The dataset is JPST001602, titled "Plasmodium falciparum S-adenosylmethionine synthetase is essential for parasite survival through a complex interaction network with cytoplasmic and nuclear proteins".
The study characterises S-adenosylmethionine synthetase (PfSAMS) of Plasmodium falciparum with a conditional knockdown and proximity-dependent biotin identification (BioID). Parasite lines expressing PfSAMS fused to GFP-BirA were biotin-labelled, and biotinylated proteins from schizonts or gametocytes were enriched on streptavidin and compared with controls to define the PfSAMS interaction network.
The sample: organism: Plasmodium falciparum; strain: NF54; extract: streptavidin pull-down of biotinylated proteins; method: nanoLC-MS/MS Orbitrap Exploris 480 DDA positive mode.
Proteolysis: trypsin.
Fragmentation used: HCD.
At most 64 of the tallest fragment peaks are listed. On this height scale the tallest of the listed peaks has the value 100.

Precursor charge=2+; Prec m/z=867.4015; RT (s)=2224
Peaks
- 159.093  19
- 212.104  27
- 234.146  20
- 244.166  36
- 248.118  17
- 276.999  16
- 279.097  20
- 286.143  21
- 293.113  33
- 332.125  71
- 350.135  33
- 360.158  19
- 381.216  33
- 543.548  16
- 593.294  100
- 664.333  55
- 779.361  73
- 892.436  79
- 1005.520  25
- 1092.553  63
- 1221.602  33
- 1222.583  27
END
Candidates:
1. DSFYESIIDAPDFSK (prob. 99%)
Calculated monoisotopic mass: 1732.7832 Da
Explained intensity: 76%
Cleavages seen: 10 of 14
Fragment matches: 234.146 y2, 293.113 int(YE), 332.125 b3-H2O, 350.135 b3, 360.158 int(PDF), 381.216 y3, 593.294 y5, 664.333 y6, 779.361 y7, 892.436 y8, 1005.520 y9, 1092.553 y10, 1221.602 y11